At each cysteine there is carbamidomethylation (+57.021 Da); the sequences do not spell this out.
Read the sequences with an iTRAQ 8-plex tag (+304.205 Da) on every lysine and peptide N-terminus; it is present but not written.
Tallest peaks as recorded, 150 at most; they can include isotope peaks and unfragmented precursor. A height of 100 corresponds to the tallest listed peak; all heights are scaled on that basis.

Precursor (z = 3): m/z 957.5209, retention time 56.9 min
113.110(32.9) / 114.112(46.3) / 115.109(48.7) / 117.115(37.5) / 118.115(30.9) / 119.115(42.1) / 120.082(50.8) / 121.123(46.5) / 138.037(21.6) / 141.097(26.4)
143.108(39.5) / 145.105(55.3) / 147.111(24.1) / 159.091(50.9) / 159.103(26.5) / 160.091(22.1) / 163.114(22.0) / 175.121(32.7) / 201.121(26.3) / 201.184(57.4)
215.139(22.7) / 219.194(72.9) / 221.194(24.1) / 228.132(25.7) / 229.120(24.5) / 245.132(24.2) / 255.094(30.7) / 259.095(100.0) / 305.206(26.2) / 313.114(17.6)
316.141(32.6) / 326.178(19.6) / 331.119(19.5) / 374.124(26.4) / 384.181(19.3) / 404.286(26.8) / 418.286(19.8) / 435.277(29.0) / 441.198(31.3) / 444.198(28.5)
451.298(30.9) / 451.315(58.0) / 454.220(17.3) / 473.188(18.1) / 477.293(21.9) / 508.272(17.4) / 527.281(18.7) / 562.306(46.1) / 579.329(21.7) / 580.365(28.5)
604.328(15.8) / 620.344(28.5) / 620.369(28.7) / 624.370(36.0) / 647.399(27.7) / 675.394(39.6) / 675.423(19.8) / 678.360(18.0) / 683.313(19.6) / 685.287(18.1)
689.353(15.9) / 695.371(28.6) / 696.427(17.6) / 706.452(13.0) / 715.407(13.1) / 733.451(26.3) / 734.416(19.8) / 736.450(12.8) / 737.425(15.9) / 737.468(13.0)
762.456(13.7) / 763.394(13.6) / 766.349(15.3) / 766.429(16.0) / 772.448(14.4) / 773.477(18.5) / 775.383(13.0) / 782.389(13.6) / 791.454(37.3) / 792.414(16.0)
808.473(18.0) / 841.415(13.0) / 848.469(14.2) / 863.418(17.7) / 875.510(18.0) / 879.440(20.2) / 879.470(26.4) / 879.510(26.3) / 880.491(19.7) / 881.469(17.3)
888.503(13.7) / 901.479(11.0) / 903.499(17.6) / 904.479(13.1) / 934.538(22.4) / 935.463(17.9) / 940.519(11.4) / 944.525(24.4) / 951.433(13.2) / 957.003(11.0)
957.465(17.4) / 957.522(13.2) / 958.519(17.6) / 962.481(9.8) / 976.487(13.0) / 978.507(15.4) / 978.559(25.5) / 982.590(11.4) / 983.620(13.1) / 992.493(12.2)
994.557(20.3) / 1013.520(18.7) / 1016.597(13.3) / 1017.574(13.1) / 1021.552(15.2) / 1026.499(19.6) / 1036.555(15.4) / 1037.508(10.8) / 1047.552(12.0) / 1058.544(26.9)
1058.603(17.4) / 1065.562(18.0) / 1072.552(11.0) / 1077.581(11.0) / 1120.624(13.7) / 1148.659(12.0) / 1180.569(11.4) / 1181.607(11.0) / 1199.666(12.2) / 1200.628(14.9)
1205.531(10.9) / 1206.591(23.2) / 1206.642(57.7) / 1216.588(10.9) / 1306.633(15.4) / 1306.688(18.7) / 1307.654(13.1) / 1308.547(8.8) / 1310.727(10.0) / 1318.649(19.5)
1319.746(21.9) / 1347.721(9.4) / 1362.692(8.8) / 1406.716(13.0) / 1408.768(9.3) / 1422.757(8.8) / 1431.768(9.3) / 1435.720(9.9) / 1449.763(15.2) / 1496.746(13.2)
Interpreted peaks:
1206.64	y10
115.11	tag reporter
121.12	tag reporter
114.11	tag reporter
562.31	b2
119.12	tag reporter
675.39	b3
117.12	tag reporter
113.11	tag reporter
175.12	y1
118.12	tag reporter
435.28	y3
647.40	a3
879.47	y7
978.51	y8
772.45	b4
992.49	y17-H2O++
982.59	b6
Assignment: EQLPPLPENVDQPMVTLDDLFR
Confidence in the match: 0.90
Matched intensity: 18%
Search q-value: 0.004
Protein match: SAP domain-containing protein (Ahy_A03g011919, A0A445DS31)
Taxon: Arachis hypogaea
Neutral mass: 2869.541 Da
Residues whose order the peaks leave open: E1-Q2, P5-L6, P7-Q12, P13-M14, T16-D19, L20-F21

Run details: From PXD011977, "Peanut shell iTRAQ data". Sample organism: Arachis hypogaea. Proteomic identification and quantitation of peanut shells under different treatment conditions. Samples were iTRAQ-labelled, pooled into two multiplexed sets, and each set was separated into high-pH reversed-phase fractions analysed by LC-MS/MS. Experimental condition: run type: fraction series; material: shell; extract: high-pH reversed-phase peptide fraction; itraq channels: mixed treatment conditions. Proteins were subjected to digestion with trypsin. The instrument used was TripleTOF 5600.